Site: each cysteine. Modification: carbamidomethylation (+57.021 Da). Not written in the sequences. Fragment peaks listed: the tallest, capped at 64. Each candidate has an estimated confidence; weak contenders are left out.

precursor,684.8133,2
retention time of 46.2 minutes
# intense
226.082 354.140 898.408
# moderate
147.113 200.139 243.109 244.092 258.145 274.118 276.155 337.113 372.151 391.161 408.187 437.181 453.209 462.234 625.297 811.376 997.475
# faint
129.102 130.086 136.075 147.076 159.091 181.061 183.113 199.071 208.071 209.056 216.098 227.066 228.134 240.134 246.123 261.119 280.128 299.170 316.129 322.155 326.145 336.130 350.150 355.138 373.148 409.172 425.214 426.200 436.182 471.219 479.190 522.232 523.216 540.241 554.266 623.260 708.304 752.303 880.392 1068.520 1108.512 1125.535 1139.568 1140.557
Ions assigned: 147.113 [y1 +K] | 276.155 [y2 +E] | 462.234 [y3 +W] | 625.297 [y4 +Y] | 811.376 [y5 +W] | 898.408 [y6 +S] | 997.475 [y7 +V] | 1125.535 [y8 +Q] | 244.092 [b2 +EN] | 372.151 [b3 +Q] | 471.219 [b4 +V] | 129.102 [y1-H2O] | 130.086 [y1-NH3] | 258.145 [y2-H2O] | 880.392 [y6-H2O] | 1108.512 [y8-NH3] | 554.266 [y8-H2O^2] | 226.082 [b2-H2O] | 227.066 [b2-NH3] | 354.140 [b3-H2O] | 453.209 [b4-H2O] | 540.241 [b5-H2O] | 216.098 [a2] | 200.139 [int. QV-CO] | 228.134 [int. QV] | 243.109 [int. NQ] | 246.123 [int. SW-CO] | 274.118 [int. SW] | 316.129 [int. WE] | 322.155 [int. WY-CO] | 350.150 [int. WY] | 437.181 [int. SWY] | 479.190 [int. YWE] | 623.260 [int. SWYW] | 136.075 [imm(Y)] | 159.091 [imm(W)]
Peptide call: ENQVSWYWEK (confidence 0.99)
Mass error: -1.9 ppm
Precursor neutral mass: 1367.612 Da

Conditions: Taxon: Homo sapiens. Fragmentation technique: HCD.